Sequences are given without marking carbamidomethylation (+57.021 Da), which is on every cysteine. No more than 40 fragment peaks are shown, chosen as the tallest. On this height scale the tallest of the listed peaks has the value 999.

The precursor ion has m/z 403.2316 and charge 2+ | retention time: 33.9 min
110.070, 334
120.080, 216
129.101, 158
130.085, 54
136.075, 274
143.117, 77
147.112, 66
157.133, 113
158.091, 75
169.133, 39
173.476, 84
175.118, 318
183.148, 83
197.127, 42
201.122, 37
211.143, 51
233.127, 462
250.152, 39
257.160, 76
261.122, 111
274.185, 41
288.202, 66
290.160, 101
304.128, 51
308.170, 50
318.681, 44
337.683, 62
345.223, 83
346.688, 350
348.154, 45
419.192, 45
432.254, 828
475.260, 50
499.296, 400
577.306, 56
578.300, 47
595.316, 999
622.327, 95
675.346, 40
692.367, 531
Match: IPYSAVR
Confidence: 50%
Also possible: LPYSAVR, 50%
The sequence fits with Ile and with Leu.
Ion assignments for the leading candidate: 136.075 -> Y immonium; 158.091 -> y1-NH3; 175.118 -> y1; 183.148 -> a2; 211.143 -> b2; 233.127 -> internal PY-CO; 257.160 -> y2-NH3; 261.122 -> internal PY; 274.185 -> y2; 337.683 -> y6-H2O^2+; 345.223 -> y3; 346.688 -> y6^2+; 348.154 -> internal PYS; 419.192 -> internal PYSA; 432.254 -> y4; 577.306 -> y5-H2O; 595.316 -> y5; 675.346 -> y6-NH3; 692.367 -> y6

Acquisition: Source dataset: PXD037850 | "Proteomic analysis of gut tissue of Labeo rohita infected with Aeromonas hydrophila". Sample species: Labeo rohita. Sample details: material: intestine tissue; treatment: vehicle (PBS injection); time: 48 hours post infection. The protein sample was treated with trypsin for digestion. MS2 spectra: HCD, acquired on Orbitrap Fusion.